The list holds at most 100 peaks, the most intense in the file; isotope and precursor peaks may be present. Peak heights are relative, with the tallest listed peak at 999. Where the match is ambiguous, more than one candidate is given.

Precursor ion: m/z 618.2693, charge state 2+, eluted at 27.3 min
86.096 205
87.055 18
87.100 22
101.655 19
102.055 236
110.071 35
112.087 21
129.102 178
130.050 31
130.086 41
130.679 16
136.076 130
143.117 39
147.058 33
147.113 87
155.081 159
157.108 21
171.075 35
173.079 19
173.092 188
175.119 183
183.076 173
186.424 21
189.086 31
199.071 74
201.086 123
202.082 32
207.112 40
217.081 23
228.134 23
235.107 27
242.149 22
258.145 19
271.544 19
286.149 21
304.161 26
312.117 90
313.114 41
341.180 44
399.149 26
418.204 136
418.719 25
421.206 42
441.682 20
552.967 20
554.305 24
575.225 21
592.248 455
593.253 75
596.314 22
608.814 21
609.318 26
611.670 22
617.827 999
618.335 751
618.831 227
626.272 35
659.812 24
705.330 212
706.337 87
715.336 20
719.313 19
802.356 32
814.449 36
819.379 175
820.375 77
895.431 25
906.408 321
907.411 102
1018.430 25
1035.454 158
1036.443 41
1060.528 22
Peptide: EAESNLC[Propionamide]NER
Estimated probability: 75%
Interpreted peaks: 175.119 [y1], 304.161 [y2], 418.204 [y3], 592.248 [y4], 705.330 [y5], 819.379 [y6], 906.408 [y7], 1035.454 [y8], 201.086 [b2], 157.108 [y1-H2O], 286.149 [y2-H2O], 575.225 [y4-NH3], 802.356 [y6-NH3], 1018.430 [y8-NH3], 183.076 [b2-H2O], 312.117 [b3-H2O], 399.149 [b4-H2O], 626.272 [b6-H2O], 102.055 [a1], 173.092 [a2], 189.086 [internal ES-CO], 199.071 [internal ES-H2O], 202.082 [internal SN], 217.081 [internal ES], 228.134 [internal NL], 86.096 [imm L/I], 87.055 [imm N], 112.087 [imm R-NH3], 87.100 [imm L/I isotope], 593.253 [y4 isotope], 706.337 [y5 isotope], 907.411 [y7 isotope]

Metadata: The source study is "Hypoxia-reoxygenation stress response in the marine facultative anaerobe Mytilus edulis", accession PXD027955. The sample was obtained from Mytilus edulis. Experimental condition: material: digestive gland mitochondria; extract: phosphoprotein enrichment; treatment: hypoxia-reoxygenation (10 min anoxia, 15 min reoxygenation). Proteolysis was carried out with trypsin. Mass spectrometer used: Q Exactive.